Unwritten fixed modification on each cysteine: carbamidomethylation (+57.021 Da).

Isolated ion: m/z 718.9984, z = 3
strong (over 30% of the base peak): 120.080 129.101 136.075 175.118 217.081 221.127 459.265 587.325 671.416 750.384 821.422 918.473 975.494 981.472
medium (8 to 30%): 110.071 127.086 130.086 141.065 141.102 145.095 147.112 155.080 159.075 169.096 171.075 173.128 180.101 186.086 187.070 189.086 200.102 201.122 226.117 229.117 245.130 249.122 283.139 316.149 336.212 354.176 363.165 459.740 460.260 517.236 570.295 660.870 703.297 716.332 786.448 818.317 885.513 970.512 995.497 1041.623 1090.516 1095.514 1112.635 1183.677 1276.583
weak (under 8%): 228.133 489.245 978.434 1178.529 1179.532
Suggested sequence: TFNPGAGAYGEDGPAYQGNLR, probability 99%
PTMs: none; Calculated mass: 2153.9766 Da; Matched intensity: 58%; Neutral mass: 2153.973 Da
Assigned peaks:
m/z 120.080: imm. F
m/z 127.086: int PG-CO
m/z 136.075: imm. Y
m/z 141.102: int PA-CO
m/z 155.080: int PG
m/z 159.075: int GE-CO
m/z 169.096: int PA
m/z 175.118: y1
m/z 186.086: int QG
m/z 187.070: int GE
m/z 200.102: int AGA
m/z 221.127: a2
m/z 226.117: int PGA
m/z 228.133: int NL
m/z 249.122: b2
m/z 283.139: int PGAG
m/z 354.176: int PGAGA
m/z 363.165: b3
m/z 459.265: y4
m/z 459.740: y8^2+
m/z 489.245: a5
m/z 517.236: b5
m/z 570.295: y5-NH3
m/z 587.325: y5
m/z 716.332: b8
m/z 750.384: y6
m/z 821.422: y7
m/z 918.473: y8
m/z 975.494: y9
m/z 1090.516: y10
m/z 1276.583: y12
Further peaks fit a co-eluting peptide: TDVYENLHAAGVVDPAKVTR, charge 3, m/z 719.04; its peaks: b2 217.081, b3 316.149, y6 671.416, y8 885.513, y11 1112.635, y12 1183.677

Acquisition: Conditions of this sample: organism: human gut metagenome; material: feces (ex vivo cultured gut microbiota). Digest: trypsin. Recorded with HCD fragmentation (instrument: Orbitrap Exploris 480).